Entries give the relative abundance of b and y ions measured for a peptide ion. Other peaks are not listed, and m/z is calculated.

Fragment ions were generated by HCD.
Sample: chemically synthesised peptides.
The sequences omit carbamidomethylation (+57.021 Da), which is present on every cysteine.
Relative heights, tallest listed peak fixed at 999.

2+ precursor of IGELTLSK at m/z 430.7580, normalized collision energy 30
147.113/150 = y1 | 171.113/140 = b2 | 234.145/150 = y2 | 300.155/190 = b3 | 347.229/140 = y3 | 448.277/120 = y4 | 514.287/30 = b5 | 561.361/140 = y5
690.403/170 = y6 | 747.425/999 = y7

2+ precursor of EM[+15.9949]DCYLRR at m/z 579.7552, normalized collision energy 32
175.119/270 = y1 | 277.085/20 = b2 | 384.203/999 = y5++ | 441.716/130 = y6++ | 444.304/20 = y3 | 515.234/110 = y7++ | 607.367/20 = y4 | 767.398/30 = y5
882.425/20 = y6 | 984.391/50 = b7

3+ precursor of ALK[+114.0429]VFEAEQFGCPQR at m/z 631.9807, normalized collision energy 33
175.119/140 = y1 | 185.128/70 = b2 | 200.619/40 = y3++ | 303.178/50 = y2 | 400.230/470 = y3 | 427.266/230 = b3 | 526.335/90 = b4 | 560.261/170 = y4
617.282/999 = y5 | 673.403/90 = b5 | 764.351/789 = y6 | 802.446/150 = b6 | 873.483/150 = b7 | 892.409/310 = y7 | 1002.525/140 = b8 | 1021.452/130 = y8
1092.489/100 = y9 | 1130.584/60 = b9 | 1221.532/50 = y10 | 1368.600/60 = y11

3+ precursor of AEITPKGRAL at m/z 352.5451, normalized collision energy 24
201.087/250 = b2 | 272.682/30 = y5++ | 321.208/929 = y6++ | 371.732/440 = y7++ | 416.262/110 = y4 | 427.248/20 = b8++ | 428.274/769 = y8++ | 492.795/999 = y9++
544.357/60 = y5 | 641.409/509 = y6 | 742.457/60 = y7

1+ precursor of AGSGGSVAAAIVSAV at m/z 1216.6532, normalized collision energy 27
330.141/30 = b5 | 375.224/30 = y4 | 417.173/20 = b6 | 516.241/150 = b7 | 587.278/280 = b8 | 658.315/450 = b9 | 729.353/999 = b10 | 842.437/759 = b11
941.505/390 = b12 | 1028.537/110 = b13 | 1099.574/60 = b14

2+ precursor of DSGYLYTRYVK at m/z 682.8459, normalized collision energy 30
147.113/80 = y1 | 203.066/370 = b2 | 260.088/440 = b3 | 423.151/649 = b4 | 471.774/100 = y7++ | 536.235/230 = b5 | 553.306/170 = y8++ | 581.816/320 = y9++
625.332/460 = y10++ | 666.393/340 = y5 | 699.298/30 = b6 | 829.457/999 = y6 | 942.541/969 = y7 | 1105.604/160 = y8 | 1162.625/320 = y9

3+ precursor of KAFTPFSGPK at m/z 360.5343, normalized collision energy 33
147.113/477 = y1 | 200.139/111 = b2 | 244.166/655 = y2 | 301.187/488 = y3 | 316.674/67 = y6++ | 347.208/111 = b3 | 388.219/999 = y4 | 448.255/433 = b4
535.287/455 = y5 | 545.308/67 = b5 | 632.340/200 = y6 | 692.377/22 = b6

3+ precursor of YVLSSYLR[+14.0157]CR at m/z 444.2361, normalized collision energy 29
175.119/20 = y1 | 263.139/60 = b2 | 434.727/30 = y6++ | 478.243/170 = y7++ | 534.785/999 = y8++ | 584.319/210 = y9++

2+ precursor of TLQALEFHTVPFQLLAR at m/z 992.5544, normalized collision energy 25
175.119/110 = y1 | 215.139/40 = b2 | 246.156/60 = y2 | 343.198/120 = b3 | 359.240/60 = y3 | 414.235/220 = b4 | 472.324/40 = y4 | 527.319/130 = b5
591.343/30 = y10++ | 600.383/30 = y5 | 656.361/190 = b6 | 664.877/30 = y11++ | 729.399/60 = y12++ | 747.451/20 = y6 | 785.941/100 = y13++ | 803.430/140 = b7
821.459/150 = y14++ | 844.504/999 = y7 | 885.489/170 = y15++ | 940.489/260 = b8 | 942.031/30 = y16++ | 943.572/340 = y8 | 1041.536/220 = b9 | 1044.620/500 = y9
1140.605/320 = b10 | 1181.679/470 = y10 | 1328.747/290 = y11 | 1384.726/10 = b12 | 1457.790/210 = y12 | 1512.785/20 = b13 | 1570.874/50 = y13 | 1625.869/20 = b14
1641.911/40 = y14 | 1738.953/20 = b15 | 1809.990/30 = b16

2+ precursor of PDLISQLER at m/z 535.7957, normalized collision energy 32
175.119/100 = y1 | 213.087/749 = b2 | 304.162/40 = y2 | 326.171/599 = b3 | 417.246/50 = y3 | 439.255/40 = b4 | 545.304/100 = y4 | 632.336/999 = y5
745.420/500 = y6 | 858.504/440 = y7 | 973.531/470 = y8

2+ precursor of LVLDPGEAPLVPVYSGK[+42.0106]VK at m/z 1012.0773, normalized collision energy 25
213.160/170 = b2 | 326.244/30 = b3 | 441.271/170 = b4 | 560.340/40 = y5 | 723.404/40 = y6 | 724.388/150 = b7 | 791.946/999 = y15++ | 795.425/440 = b8
849.459/160 = y16++ | 906.001/40 = y17++ | 919.525/709 = y8 | 1005.562/40 = b10 | 1018.593/30 = y9 | 1104.630/220 = b11 | 1228.730/849 = y11 | 1299.767/260 = y12
1300.751/70 = b13 | 1582.884/230 = y15

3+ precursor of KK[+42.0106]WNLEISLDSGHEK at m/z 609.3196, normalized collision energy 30
147.113/60 = y1 | 276.155/40 = y2 | 279.138/20 = y5++ | 299.208/50 = b2 | 300.169/50 = b4++ | 336.651/30 = y6++ | 356.711/100 = b5++ | 393.193/80 = y7++
413.214/70 = y3 | 421.232/160 = b6++ | 436.709/170 = y8++ | 470.236/90 = y4 | 477.774/30 = b7++ | 485.287/30 = b3 | 493.251/110 = y9++ | 521.290/70 = b8++
557.268/300 = y5 | 599.330/350 = b4 | 672.295/659 = y6 | 712.414/410 = b5 | 764.376/20 = y13++ | 775.902/10 = b13++ | 785.379/340 = y7 | 840.423/20 = b14++
841.457/789 = b6 | 849.428/40 = y14++ | 872.411/999 = y8 | 954.541/150 = b7 | 985.495/400 = y9 | 1041.573/90 = b8 | 1114.537/100 = y10